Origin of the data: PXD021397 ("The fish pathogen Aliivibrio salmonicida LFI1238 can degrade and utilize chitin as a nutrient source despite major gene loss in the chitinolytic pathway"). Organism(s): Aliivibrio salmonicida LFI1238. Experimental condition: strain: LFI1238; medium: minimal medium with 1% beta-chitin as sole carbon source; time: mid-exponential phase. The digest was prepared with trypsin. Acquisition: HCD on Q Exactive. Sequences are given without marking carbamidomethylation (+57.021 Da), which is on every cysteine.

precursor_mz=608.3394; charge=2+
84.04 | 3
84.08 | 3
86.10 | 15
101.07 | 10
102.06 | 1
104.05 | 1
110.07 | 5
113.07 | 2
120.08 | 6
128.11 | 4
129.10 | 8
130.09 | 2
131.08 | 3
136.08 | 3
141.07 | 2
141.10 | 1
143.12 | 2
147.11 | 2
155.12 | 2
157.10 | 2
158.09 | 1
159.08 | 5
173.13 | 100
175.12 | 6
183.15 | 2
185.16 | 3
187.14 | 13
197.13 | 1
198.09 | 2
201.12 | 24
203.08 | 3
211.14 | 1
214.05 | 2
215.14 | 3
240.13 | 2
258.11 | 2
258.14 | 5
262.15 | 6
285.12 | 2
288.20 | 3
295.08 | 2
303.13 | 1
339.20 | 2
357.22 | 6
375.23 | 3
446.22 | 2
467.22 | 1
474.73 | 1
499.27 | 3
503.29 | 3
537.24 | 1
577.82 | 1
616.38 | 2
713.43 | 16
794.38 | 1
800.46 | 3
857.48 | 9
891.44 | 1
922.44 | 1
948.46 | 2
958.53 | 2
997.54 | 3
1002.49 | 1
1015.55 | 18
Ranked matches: {"TVGTGSPLQISR": "near certain, 99%"}
Modifications: none; Elemental formula: C51H90N16O18; Calculated monoisotopic mass: 1214.6619 Da; Intensity explained: 76%; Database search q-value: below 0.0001; Protein match: General L-amino acid-binding periplasmic protein (aapJ, B6EHS9); Position in protein: 313-324; Protein's organism: Aliivibrio salmonicida; Precursor neutral mass: 1214.664 Da
Ions assigned: [(84.04, "Imm-Q-NH3"), (86.10, "Imm-L/I"), (101.07, "Imm-Q"), (129.10, "int(VG-CO)"), (131.08, "int(GT-CO)"), (141.07, "int(GT-H2O)"), (157.10, "int(VG)"), (158.09, "y1-NH3"), (159.08, "int(GT)"), (173.13, "a2"), (175.12, "y1"), (183.15, "int(PL-CO)"), (201.12, "b2"), (211.14, "int(PL)"), (240.13, "b3-H2O"), (258.14, "b3"), (262.15, "y2"), (303.13, "int(GTGS)"), (339.20, "int(PLQ)"), (357.22, "y6++"), (375.23, "y3"), (499.27, "y10-H2O++"), (503.29, "y4"), (616.38, "y5"), (713.43, "y6"), (800.46, "y7"), (857.48, "y8"), (958.53, "y9"), (997.54, "y10-H2O"), (1015.55, "y10")]